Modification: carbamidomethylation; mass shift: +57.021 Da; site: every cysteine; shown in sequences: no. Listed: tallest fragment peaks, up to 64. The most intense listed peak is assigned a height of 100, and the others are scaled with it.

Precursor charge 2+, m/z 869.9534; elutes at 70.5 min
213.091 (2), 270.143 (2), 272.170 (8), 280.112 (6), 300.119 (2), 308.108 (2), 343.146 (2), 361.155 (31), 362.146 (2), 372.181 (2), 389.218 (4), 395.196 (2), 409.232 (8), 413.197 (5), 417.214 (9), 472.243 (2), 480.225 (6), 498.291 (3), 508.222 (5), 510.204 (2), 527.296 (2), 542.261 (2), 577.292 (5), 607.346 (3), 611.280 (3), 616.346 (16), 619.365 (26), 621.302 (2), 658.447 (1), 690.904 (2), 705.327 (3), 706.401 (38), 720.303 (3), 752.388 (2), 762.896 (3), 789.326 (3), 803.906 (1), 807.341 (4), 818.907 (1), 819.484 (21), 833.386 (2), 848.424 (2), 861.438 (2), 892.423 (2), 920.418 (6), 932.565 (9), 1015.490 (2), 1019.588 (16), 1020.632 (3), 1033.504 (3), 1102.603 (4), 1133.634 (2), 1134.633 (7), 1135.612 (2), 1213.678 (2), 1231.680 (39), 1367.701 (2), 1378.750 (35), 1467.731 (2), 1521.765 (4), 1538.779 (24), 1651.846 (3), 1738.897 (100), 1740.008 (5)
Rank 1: SLCFPDSLISPIHPR (prob. 50%); SLCFPDSLLSPIHPR (prob. 50%)
What each peak is (first sequence): precursor (1738.897); y11 (1231.680); y6 (706.401); y12 (1378.750); b3 (361.155); y5 (619.365); y13 (1538.779); y7 (819.484); y11^2+ (616.346); y8 (932.565); y2 (272.170); y3 (409.232); y10 (1134.633); CF-CO internal (280.112); a4 (480.225); b8 (920.418); b4 (508.222); b7 (807.341); y13-NH3 (1521.765); b9 (1033.504); b7-H2O (789.326); b6 (720.303); a8 (892.423); y11-H2O (1213.678); b13 (1467.731); precursor-NH3^2+ (861.438); PDS internal (300.119); CF internal (308.108); b9-H2O (1015.490); b3-H2O (343.146)

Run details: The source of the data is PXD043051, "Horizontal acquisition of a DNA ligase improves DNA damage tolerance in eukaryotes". The sample originates from Adineta vaga. The sample: material: whole animal soluble protein extract. Protease used: trypsin. Acquisition instrument: timsTOF Pro.